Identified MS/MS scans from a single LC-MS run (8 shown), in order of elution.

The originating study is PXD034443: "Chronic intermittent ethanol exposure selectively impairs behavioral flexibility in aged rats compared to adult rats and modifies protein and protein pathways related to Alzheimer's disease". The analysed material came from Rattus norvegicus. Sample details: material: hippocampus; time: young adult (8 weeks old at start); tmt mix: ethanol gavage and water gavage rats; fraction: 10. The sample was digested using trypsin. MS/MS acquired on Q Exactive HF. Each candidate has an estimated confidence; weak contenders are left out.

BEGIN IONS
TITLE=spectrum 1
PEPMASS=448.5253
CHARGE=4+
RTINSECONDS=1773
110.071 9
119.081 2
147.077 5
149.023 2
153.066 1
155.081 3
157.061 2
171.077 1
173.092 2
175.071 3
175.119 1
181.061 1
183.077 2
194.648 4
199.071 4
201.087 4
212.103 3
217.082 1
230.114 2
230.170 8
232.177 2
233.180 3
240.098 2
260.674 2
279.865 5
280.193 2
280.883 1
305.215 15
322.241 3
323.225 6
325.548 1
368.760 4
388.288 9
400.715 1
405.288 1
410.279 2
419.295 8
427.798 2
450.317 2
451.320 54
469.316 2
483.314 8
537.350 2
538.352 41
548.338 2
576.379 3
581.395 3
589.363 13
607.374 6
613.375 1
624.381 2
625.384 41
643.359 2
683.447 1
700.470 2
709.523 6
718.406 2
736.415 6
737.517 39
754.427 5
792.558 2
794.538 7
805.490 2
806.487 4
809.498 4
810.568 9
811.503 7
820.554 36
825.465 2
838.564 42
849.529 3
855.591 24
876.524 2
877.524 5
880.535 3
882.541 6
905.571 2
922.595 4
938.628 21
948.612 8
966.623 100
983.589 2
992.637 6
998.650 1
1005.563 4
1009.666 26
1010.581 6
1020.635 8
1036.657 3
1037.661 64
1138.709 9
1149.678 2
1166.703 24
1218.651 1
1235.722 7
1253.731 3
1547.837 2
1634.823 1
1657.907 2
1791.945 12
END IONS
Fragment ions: 147.077 -> int(SS-CO), 157.061 -> int(SS-H2O), 173.092 -> int(AE-CO), 175.071 -> int(SS), 183.077 -> int(AE-H2O), 199.071 -> int(ES-H2O), 201.087 -> int(AE), 212.103 -> int(TQ-H2O), 217.082 -> int(ES), 230.114 -> int(TQ), 260.674 -> y(2)-H2O^2+, 305.215 -> whole tag, 451.320 -> y(1), 538.352 -> y(2), 607.374 -> y(3)-H2O, 625.384 -> y(3), 709.523 -> a(1), 736.415 -> y(4)-H2O, 737.517 -> b(1), 754.427 -> y(4), 810.568 -> a(2), 820.554 -> b(2)-H2O, 825.465 -> y(5), 838.564 -> b(2), 938.628 -> a(3), 948.612 -> b(3)-H2O, 966.623 -> b(3), 1009.666 -> a(4), 1020.635 -> b(4)-NH3, 1037.661 -> b(4), 1138.709 -> a(5), 1149.678 -> b(5)-NH3, 1166.703 -> b(5), 1235.722 -> b(6)-H2O, 1253.731 -> b(6)
Potential peptides:
1. (tmtpro)-K(tmtpro)TQAESSK(tmtpro) (near certain)
PTMs: a TMTpro tag on the N-terminus, a TMTpro tag on K1 and a TMTpro tag on K8
Chemical formula: C59[13C]21H138N14[15N]6O24
Bonds covered: 7 of 7
Protein: Rho-associated protein kinase 2 (Rock2, Q62868)
Protein positions: 583-590
Observed mass: 1790.072 Da

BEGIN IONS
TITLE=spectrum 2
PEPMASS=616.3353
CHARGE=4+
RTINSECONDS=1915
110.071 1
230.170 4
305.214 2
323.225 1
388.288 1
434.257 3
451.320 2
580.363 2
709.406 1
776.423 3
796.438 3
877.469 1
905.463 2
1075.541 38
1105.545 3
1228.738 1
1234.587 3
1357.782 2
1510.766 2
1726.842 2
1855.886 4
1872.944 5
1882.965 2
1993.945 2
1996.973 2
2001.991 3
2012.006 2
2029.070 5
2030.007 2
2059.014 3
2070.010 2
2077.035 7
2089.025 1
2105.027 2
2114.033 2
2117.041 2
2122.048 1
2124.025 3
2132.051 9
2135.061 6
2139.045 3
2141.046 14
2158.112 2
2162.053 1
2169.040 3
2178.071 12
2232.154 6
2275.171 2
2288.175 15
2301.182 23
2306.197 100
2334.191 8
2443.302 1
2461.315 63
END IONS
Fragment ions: 305.214 -> whole tag, 434.257 -> b(1), 451.320 -> y(1), 580.363 -> y(2), 709.406 -> y(3), 776.423 -> b(4), 796.438 -> y(4), 877.469 -> b(10)^2+, 905.463 -> b(5), 1105.545 -> b(7), 1228.738 -> y(5), 1234.587 -> b(8), 1357.782 -> y(6), 1882.965 -> b(11), 2012.006 -> b(12), 2029.070 -> y(12)
Potential peptides:
1. (tmtpro)-EARDEAEEK(tmtpro)SEEK(tmtpro) (very likely)
PTMs: a TMTpro tag on the N-terminus, a TMTpro tag on K9 and a TMTpro tag on K13
Chemical formula: C85[13C]21H175N21[15N]6O38
Bonds covered: 9 of 12
Observed mass: 2461.312 Da

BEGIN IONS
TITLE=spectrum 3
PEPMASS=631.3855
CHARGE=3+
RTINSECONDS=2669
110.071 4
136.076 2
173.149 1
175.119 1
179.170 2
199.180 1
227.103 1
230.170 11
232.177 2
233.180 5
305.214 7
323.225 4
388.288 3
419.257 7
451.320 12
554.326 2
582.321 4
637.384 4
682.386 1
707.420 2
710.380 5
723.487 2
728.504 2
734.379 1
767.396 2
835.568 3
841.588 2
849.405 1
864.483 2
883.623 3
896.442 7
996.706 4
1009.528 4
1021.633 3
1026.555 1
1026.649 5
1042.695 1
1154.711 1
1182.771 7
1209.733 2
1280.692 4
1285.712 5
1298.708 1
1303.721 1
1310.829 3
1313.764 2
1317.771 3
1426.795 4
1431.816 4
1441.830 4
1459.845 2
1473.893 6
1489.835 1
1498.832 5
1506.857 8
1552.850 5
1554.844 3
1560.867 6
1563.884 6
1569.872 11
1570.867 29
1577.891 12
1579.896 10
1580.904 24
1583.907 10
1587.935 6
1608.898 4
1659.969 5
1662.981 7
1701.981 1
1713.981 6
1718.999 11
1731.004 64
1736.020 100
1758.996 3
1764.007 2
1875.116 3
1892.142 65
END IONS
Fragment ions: 136.076 -> Y immonium, 305.214 -> whole tag, 419.257 -> b(1), 451.320 -> y(1), 554.326 -> a(2), 582.321 -> b(2), 682.386 -> a(3), 710.380 -> b(3), 767.396 -> b(4), 883.623 -> y(2), 896.442 -> b(5), 996.706 -> y(3), 1009.528 -> b(6), 1182.771 -> y(5), 1310.829 -> y(6), 1441.830 -> b(7), 1473.893 -> y(7), 1892.142 -> p
Potential peptides:
1. (tmtpro)-NYQGELK(tmtpro)K(tmtpro) (very likely)
PTMs: a TMTpro tag on the N-terminus, a TMTpro tag on K7 and a TMTpro tag on K8
Chemical formula: C67[13C]21H145N15[15N]6O23
Bonds covered: 7 of 7
Protein: Elongation factor G, mitochondrial (Gfm1, Q07803)
Protein positions: 373-380
Observed mass: 1891.135 Da

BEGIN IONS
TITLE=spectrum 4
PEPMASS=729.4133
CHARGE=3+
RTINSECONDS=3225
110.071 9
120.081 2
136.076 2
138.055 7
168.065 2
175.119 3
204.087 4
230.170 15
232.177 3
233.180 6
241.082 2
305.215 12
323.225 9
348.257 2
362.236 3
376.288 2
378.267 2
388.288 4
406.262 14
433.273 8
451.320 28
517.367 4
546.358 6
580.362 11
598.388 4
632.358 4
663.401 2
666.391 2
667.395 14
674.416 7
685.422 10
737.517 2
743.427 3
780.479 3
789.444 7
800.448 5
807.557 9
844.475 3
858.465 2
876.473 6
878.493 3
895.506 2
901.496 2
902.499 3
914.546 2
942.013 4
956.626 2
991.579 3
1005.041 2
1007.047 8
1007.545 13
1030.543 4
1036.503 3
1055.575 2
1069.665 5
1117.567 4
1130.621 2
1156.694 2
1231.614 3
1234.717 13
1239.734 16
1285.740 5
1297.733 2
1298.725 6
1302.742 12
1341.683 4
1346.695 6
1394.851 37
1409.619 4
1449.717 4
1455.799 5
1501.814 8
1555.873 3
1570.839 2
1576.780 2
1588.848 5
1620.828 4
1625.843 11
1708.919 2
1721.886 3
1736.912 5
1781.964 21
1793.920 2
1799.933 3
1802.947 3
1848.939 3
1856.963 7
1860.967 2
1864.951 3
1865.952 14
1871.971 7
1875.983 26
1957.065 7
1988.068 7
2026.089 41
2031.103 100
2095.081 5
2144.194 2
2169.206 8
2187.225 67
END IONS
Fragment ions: 120.081 -> F immonium, 305.215 -> whole tag, 451.320 -> y(1), 598.388 -> y(2), 685.422 -> y(3), 737.517 -> b(1), 800.448 -> y(4), 901.496 -> y(5), 1030.543 -> y(6), 1069.665 -> b(4), 1117.567 -> y(7), 1156.694 -> b(5), 1231.614 -> y(8), 1285.740 -> b(6), 1449.717 -> y(10), 1501.814 -> b(8), 1570.839 -> b(9)-H2O, 1588.848 -> b(9)
Potential peptides:
1. (tmtpro)-K(tmtpro)AFNSETDSFK(tmtpro) (very likely)
PTMs: a TMTpro tag on the N-terminus, a TMTpro tag on K1 and a TMTpro tag on K11
Chemical formula: C80[13C]21H159N17[15N]6O29
Bonds covered: 9 of 10
Protein: Synergin gamma (Synrg, Q9JKC9)
Protein positions: 1286-1296
Observed mass: 2185.218 Da

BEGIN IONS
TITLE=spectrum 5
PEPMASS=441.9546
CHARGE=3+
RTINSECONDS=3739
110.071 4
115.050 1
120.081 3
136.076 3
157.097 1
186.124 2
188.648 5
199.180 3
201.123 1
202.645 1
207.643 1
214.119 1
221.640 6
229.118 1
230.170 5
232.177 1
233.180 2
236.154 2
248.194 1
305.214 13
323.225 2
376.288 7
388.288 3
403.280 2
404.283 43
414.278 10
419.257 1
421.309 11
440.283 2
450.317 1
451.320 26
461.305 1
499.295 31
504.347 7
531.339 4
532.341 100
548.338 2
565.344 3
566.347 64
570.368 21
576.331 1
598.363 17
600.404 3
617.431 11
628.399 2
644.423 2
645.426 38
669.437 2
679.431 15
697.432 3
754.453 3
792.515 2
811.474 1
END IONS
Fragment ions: 305.214 -> whole tag, 376.288 -> a(1), 404.283 -> b(1), 451.320 -> y(1), 548.338 -> y(2)-H2O, 566.347 -> y(2), 617.431 -> a(4), 645.426 -> b(4), 679.431 -> y(3)
Potential peptides:
1. (tmtpro)-VAVALDK(tmtpro) (very likely)
PTMs: a TMTpro tag on the N-terminus and a TMTpro tag on K7
Chemical formula: C48[13C]14H108N10[15N]4O16
Bonds covered: 4 of 6
Protein: E3 ubiquitin-protein ligase HERC2 (Herc2, A0A0G2JUC9)
Protein positions: 3885-3891
Observed mass: 1322.842 Da

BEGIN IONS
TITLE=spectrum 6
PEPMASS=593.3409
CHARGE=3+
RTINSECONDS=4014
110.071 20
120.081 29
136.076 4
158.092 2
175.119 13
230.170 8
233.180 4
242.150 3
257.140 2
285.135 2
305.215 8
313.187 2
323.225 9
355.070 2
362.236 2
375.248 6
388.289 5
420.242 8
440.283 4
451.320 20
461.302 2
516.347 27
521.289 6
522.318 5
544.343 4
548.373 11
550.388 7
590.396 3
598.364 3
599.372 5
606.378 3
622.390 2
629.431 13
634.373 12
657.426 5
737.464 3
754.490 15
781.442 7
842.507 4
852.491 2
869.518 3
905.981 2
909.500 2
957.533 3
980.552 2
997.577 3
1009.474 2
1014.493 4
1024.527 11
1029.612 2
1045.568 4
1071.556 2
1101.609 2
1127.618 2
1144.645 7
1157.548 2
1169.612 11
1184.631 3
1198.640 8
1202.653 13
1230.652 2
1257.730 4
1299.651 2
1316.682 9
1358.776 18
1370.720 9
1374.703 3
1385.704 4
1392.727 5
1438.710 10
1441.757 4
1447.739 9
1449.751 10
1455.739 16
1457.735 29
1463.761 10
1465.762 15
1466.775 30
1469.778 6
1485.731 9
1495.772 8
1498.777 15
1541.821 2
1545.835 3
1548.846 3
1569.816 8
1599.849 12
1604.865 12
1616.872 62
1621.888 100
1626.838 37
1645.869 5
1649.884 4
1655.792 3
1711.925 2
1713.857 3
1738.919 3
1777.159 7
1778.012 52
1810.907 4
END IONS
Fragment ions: 120.081 -> F immonium, 158.092 -> y(1)-NH3, 175.119 -> y(1), 305.215 -> whole tag, 420.242 -> b(1), 521.289 -> b(2), 590.396 -> y(2)-NH3, 606.378 -> a(3), 634.373 -> b(3), 737.464 -> y(3)-NH3, 754.490 -> y(3), 781.442 -> b(4), 852.491 -> y(4)-NH3, 869.518 -> y(4), 909.500 -> b(5), 980.552 -> y(5)-NH3, 997.577 -> y(5), 1024.527 -> b(6), 1127.618 -> y(6)-NH3, 1144.645 -> y(6), 1257.730 -> y(7), 1358.776 -> y(8), 1778.012 -> p
Potential peptides:
1. (tmtpro)-DTLFQDFK(tmtpro)R (near certain)
PTMs: a TMTpro tag on the N-terminus and a TMTpro tag on K8
Chemical formula: C69[13C]14H130N16[15N]4O22
Bonds covered: 7 of 8
Protein: Unconventional myosin-Id (Myo1d, Q63357)
Protein positions: 525-533
Observed mass: 1777.001 Da

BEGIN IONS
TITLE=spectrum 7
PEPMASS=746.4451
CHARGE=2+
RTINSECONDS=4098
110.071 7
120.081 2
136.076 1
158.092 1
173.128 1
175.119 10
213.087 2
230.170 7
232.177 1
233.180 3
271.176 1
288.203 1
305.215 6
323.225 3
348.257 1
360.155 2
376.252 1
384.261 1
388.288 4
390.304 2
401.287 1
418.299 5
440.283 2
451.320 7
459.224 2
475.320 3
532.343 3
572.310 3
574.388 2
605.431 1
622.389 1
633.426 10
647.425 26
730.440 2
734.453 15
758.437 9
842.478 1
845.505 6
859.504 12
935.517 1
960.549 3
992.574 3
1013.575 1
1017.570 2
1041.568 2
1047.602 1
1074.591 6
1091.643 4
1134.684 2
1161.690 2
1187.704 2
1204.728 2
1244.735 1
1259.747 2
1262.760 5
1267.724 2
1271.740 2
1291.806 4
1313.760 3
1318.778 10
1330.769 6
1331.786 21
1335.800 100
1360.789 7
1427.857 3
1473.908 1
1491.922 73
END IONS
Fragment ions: 305.215 -> whole tag, 390.304 -> a(1), 418.299 -> b(1), 451.320 -> y(1), 475.320 -> b(2), 532.343 -> b(3), 730.440 -> a(5), 734.453 -> y(3), 758.437 -> b(5), 960.549 -> y(5), 1013.575 -> a(7), 1017.570 -> y(6), 1041.568 -> b(7), 1074.591 -> y(7)
Potential peptides:
1. (tmtpro)-LGGPEPWK(tmtpro) (very likely)
PTMs: a TMTpro tag on the N-terminus and a TMTpro tag on K8
Chemical formula: C58[13C]14H112N12[15N]4O17
Bonds covered: 5 of 7
Protein: Chloride channel protein 2 (Clcn2, P35525)
Protein positions: 49-56
Observed mass: 1490.876 Da

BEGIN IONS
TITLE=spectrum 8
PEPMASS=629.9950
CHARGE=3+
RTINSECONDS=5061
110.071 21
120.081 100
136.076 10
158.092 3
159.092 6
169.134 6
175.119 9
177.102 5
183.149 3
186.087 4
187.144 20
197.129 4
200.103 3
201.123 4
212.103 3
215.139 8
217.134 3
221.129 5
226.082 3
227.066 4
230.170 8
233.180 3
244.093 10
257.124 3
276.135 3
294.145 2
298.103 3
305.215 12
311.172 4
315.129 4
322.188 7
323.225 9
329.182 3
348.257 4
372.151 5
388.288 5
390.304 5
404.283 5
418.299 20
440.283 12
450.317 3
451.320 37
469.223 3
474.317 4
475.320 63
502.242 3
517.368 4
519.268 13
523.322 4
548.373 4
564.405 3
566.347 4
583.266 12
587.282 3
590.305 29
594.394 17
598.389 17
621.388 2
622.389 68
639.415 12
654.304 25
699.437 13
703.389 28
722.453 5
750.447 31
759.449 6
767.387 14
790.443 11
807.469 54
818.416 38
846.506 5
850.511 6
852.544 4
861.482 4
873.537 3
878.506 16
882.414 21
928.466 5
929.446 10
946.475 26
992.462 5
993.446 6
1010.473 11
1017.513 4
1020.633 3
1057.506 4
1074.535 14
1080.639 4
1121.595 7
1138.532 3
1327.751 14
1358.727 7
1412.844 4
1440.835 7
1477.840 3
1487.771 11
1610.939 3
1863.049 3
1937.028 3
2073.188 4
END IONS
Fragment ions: 120.081 -> F immonium, 158.092 -> y(1)-NH3, 175.119 -> y(1), 186.087 -> int(QG), 200.103 -> int(AQ), 244.093 -> int(QD), 257.124 -> int(QGA), 276.135 -> int(FQ), 305.215 -> whole tag, 315.129 -> int(AQD), 322.188 -> y(2), 372.151 -> int(GAQD), 390.304 -> a(1), 418.299 -> b(1), 469.223 -> y(3), 475.320 -> b(2), 519.268 -> y(4)-CH4SO, 583.266 -> y(4), 590.305 -> y(5)-CH4SO, 594.394 -> a(3), 622.389 -> b(3), 654.304 -> y(5), 703.389 -> y(6)-CH4SO, 722.453 -> a(4), 750.447 -> b(4), 767.387 -> y(6), 790.443 -> b(5)-NH3, 807.469 -> b(5), 818.416 -> y(7)-CH4SO, 850.511 -> a(6), 861.482 -> b(6)-NH3, 878.506 -> b(6), 882.414 -> y(7), 946.475 -> y(8)-CH4SO, 992.462 -> y(8)-H2O, 993.446 -> y(8)-NH3, 1010.473 -> y(8), 1017.513 -> y(9)-CH4SO, 1074.535 -> y(10)-CH4SO, 1121.595 -> b(8), 1138.532 -> y(10)
Potential peptides:
1. (tmtpro)-LGFQGAQDLANM(ox)FR (near certain)
PTMs: a TMTpro tag on the N-terminus and oxidation on M12
Chemical formula: C77[13C]7H131N21[15N]2O24S
Bonds covered: 13 of 13
Observed mass: 1886.963 Da